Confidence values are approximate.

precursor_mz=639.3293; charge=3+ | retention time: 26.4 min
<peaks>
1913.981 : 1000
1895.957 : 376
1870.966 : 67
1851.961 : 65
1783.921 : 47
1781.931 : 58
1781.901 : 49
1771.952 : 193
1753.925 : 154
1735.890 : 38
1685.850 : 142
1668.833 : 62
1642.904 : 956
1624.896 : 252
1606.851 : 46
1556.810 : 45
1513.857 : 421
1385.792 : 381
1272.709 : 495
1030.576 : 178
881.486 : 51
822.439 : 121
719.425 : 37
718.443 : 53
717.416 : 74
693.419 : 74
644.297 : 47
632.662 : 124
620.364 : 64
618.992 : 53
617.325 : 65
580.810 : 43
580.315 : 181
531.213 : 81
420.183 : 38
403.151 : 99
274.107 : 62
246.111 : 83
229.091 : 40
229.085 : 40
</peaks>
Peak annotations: a2+ at 246.111 | b2+ at 274.107 | b3+ at 403.151 | b4+ at 531.213 | y10++ at 580.315 | b5+ at 644.297 | y9+ at 1030.576 | y11+ at 1272.709 | y12+ at 1385.792 | y13+ at 1513.857 | y14-H2O+ at 1624.896 | y14+ at 1642.904 | y15-H2O+ at 1753.925 | y15+ at 1771.952
Matches:
* (+57.02)-SEEQLLEGGDRELQKK: unlikely, 30%
* SE(+57.02)EQLLEGGDRELQKK: unlikely, 5%
The fragments leave the site open.
Precursor neutral mass: 1914.966 Da

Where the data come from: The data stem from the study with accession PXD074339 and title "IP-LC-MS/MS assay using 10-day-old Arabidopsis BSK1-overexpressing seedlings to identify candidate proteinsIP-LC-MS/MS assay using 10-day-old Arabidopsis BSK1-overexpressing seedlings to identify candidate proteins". The sample analysed here came from Arabidopsis thaliana. Sample conditions: material: seedlings; time: 10 days; extract: anti-GFP immunoprecipitation. Enzyme: trypsin. Spectra from timsTOF Pro, fragmentation method CID.